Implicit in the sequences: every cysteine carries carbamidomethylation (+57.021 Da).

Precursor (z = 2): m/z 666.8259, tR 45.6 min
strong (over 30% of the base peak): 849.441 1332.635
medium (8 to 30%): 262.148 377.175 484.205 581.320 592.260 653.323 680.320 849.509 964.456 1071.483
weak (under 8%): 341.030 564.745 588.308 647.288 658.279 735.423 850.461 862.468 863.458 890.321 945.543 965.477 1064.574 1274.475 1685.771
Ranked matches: {"(-17.03)-QEKDPVYIDSR": "high, 99%"}
Modified residues: cyclisation to pyroglutamate on the N-terminus
Chemical formula: C58H89N15O21
Monoisotopic mass: 1331.6357 Da
Precursor mass error: +1.1 ppm
Backbone bonds with an ion: 5 of 10
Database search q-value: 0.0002
Protein match: Sodium-coupled monocarboxylate transporter 2 (D915_008042, A0A4E0R0D1)
Measured neutral mass: 1331.637 Da
Stretches of unproven order: Q1-K3, P5-V6, Y7-I8, S10-R11
Explained peaks: 262.148 = y(2), 377.175 = y(3), 484.205 = b(4), 653.323 = y(5), 680.320 = b(6), 849.441 = y(7), 964.456 = y(8), 1071.483 = b(9), 1332.635 = precursor

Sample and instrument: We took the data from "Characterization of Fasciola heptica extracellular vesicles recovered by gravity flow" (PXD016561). The sample under study is from Fasciola hepatica. Experimental condition: material: extracellular vesicles from excretory-secretory products; time: adult stage, 5 h culture; extract: gravity flow dialysis isolation. Proteolysis: trypsin.